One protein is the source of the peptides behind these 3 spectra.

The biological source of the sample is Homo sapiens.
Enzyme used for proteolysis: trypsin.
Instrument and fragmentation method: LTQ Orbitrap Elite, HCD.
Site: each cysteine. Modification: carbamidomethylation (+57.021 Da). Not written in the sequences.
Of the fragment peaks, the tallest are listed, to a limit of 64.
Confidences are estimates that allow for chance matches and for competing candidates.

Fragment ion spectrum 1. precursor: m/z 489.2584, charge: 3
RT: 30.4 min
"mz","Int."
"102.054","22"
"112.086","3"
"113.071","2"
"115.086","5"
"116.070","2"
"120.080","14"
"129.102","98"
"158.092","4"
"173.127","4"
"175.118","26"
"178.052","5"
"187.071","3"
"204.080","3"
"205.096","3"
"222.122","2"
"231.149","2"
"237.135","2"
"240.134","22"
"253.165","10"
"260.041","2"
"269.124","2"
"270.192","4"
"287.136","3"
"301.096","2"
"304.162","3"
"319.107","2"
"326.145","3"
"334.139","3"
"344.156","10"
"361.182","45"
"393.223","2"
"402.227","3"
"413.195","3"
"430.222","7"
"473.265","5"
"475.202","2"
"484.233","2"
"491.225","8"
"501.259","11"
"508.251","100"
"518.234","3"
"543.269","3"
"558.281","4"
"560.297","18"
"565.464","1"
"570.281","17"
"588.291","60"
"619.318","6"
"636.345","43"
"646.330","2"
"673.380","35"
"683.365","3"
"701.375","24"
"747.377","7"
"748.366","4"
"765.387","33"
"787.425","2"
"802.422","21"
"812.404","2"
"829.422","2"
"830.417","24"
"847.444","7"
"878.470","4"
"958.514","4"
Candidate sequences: {"LRCASIQ[Deamidated]KFGER": "confident"}
Peak annotations:
102.054	imm. E
112.086	imm. R-NH3
120.080	imm. F
158.092	y1-NH3+
175.118	y1+
187.071	internal GE
205.096	internal FG
253.165	b2-NH3+
270.192	b2+
287.136	y2-NH3+
301.096	internal CAS-H2O
304.162	y2+
319.107	internal CAS
334.139	internal FGE
344.156	y3-NH3+
361.182	y3+
402.227	a3+
413.195	b3-NH3+
430.222	b3+
473.265	a4+
484.233	b4-NH3+
491.225	y4-NH3+
501.259	b4+
508.251	y4+
560.297	a5+
570.281	b5-H2O+
588.291	b5+
619.318	y5-NH3+
636.345	y5+
646.330	b11++
673.380	a6+
683.365	b6-H2O+
701.375	b6+
747.377	y6-H2O+
748.366	y6-NH3+
765.387	y6+
802.422	a7+
812.404	b7-H2O+
830.417	b7+
878.470	y7+
958.514	b8+

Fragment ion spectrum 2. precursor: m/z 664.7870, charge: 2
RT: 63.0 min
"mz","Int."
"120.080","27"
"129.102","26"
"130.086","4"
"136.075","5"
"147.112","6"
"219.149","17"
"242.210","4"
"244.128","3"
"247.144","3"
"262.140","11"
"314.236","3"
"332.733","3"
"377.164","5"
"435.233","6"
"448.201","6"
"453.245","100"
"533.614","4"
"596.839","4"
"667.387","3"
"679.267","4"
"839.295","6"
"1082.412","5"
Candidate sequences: {"FVDKCCAADDK": "confident"}
Peak annotations:
120.080	imm. F
129.102	y1-H2O+
130.086	y1-NH3+
147.112	y1+
219.149	a2+
244.128	y2-H2O+
247.144	b2+
262.140	y2+
377.164	y3+
448.201	y4+
679.267	y6+
839.295	y7+
1082.412	y9+

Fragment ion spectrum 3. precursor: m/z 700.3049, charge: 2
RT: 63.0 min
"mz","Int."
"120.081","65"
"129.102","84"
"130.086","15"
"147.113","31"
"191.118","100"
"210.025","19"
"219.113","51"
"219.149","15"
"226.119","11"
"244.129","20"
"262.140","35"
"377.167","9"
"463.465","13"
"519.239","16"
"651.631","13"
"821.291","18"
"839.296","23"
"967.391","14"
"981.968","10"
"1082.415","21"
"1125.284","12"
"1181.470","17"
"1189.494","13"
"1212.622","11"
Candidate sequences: {"AFVDKCCAADDK": "confident"}
Peak annotations:
120.081	imm. F
129.102	y1-H2O+
130.086	y1-NH3+
147.113	y1+
191.118	a2+
219.113	b2+
244.129	y2-H2O+
262.140	y2+
377.167	y3+
519.239	y5+
821.291	y7-H2O+
839.296	y7+
967.391	y8+
1082.415	y9+
1181.470	y10+

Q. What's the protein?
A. Albumin (ALB, P02769, Bos taurus).

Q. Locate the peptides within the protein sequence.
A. LRCASIQKFGER (221-232), AFVDKCCAADDK (576-587), FVDKCCAADDK (577-587).

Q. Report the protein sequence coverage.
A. The protein has 607 residues and they cover 24 of them (4%).